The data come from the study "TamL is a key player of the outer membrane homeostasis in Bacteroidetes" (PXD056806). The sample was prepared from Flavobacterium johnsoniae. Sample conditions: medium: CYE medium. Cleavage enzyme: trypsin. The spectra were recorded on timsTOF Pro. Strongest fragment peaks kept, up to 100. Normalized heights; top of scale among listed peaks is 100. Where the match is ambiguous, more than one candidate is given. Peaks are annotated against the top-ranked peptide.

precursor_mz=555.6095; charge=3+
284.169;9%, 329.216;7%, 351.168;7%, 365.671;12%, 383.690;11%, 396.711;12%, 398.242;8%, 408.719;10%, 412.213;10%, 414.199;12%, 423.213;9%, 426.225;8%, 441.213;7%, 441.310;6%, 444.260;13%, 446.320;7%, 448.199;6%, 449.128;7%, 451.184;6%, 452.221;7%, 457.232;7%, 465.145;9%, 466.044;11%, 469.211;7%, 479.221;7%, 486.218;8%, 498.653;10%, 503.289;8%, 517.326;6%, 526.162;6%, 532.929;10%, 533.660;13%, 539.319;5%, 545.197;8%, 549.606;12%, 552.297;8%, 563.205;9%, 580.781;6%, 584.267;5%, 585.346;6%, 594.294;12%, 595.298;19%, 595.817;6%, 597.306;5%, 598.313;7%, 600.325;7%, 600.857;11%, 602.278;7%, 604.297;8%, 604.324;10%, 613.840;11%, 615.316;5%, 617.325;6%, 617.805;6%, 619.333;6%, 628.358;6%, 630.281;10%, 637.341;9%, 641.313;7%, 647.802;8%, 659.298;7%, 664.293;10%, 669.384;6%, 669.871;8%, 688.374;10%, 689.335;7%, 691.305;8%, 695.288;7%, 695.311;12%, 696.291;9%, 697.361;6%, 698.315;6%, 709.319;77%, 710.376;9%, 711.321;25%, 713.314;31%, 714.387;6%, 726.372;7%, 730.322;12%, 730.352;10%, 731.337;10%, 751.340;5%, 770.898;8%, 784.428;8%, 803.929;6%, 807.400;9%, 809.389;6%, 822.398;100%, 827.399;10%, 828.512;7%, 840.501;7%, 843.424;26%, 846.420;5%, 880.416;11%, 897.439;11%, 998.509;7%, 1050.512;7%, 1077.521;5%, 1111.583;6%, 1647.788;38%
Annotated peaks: 615.316 = y5, 1050.512 = b9, 597.306 = y5-H2O, 710.376 = y6-H2O, 549.606 = p-H2O 3+
Peptide candidates:
  FDTTLPDFLQDQPK | tentative, 60%
Measured neutral mass: 1663.807 Da